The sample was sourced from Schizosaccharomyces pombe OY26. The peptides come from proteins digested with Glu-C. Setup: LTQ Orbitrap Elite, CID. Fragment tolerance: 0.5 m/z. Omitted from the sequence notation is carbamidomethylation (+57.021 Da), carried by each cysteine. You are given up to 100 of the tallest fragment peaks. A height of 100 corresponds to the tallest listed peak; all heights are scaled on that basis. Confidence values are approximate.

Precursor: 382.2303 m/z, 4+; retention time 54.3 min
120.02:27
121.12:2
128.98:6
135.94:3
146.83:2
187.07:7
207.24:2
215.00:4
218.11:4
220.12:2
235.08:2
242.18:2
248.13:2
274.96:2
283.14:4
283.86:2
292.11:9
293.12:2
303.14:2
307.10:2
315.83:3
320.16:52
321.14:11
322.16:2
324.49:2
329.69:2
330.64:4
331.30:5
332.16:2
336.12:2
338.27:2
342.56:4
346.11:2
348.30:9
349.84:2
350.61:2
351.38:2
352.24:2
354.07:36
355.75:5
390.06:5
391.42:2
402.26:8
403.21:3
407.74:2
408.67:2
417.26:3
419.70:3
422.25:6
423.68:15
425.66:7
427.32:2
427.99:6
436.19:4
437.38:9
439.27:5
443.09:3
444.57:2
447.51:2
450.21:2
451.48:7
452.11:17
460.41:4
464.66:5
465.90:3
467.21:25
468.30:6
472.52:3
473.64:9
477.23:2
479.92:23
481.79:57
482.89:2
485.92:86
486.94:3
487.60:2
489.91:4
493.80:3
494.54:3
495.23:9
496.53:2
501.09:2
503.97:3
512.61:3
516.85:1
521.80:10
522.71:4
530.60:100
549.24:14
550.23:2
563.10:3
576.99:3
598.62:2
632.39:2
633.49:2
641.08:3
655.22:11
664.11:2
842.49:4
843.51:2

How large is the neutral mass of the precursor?
Computed: 1524.892 Da. Method: (m/z − 1.00728) × 4.

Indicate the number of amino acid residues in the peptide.
The peptide has 12 residues.

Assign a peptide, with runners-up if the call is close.
RYFPLRKYALKA, secure

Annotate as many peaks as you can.
218.11 = y2 +KA, 331.30 = y3 +L, 402.26 = y4 +A, 530.60 = y9^2+, 354.07 = y9^3+, 320.16 = b2 +RY, 467.21 = b3 +F, 655.22 = b10^2+, 479.92 = b11^3+ +K, 292.11 = a2, 439.27 = a3, 481.79 = y8^2+ or b7^2+, 120.02 = imm F, 403.21 = y4 iso1, 468.30 = b3 iso1

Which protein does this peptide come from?
Large ribosomal subunit protein uL29 (rpl35, O74904), residues 111 to 122.

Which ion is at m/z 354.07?
m/z 354.07 is identified as y9^3+, representing the last 9 residues (PLRKYALKA), charge 3+.

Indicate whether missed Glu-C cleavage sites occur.
No, none.